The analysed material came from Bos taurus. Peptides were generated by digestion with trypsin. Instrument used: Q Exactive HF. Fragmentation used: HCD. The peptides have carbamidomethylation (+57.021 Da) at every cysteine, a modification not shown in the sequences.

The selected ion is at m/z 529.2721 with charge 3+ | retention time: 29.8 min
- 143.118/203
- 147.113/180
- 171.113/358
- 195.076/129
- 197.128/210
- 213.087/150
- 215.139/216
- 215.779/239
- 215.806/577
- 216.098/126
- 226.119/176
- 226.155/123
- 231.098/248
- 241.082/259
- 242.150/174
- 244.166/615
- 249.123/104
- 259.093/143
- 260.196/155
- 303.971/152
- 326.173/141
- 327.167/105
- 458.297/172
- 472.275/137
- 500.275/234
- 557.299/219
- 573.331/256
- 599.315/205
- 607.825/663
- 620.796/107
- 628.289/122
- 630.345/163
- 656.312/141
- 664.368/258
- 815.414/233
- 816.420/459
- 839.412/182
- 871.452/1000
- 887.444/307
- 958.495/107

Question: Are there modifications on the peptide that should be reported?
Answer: Modifications to report: none.

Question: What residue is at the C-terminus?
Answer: Lysine (K)

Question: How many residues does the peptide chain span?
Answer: It has 14 residues.

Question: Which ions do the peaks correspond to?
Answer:
y1: 147.113
int(IT-H2O): 197.128
int(IT): 215.139
int(TN): 216.098
y2-H2O: 226.155
a2: 231.098
b2-H2O: 241.082
y2: 244.166
b2: 259.093
y4: 458.297
y9^2: 500.275
y10^2: 557.299
y11-NH3^2: 599.315
y11^2: 607.825
y12^2: 664.368
y8: 871.452

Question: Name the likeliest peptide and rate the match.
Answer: EEITNKPNSDTLPK (confidence 99%)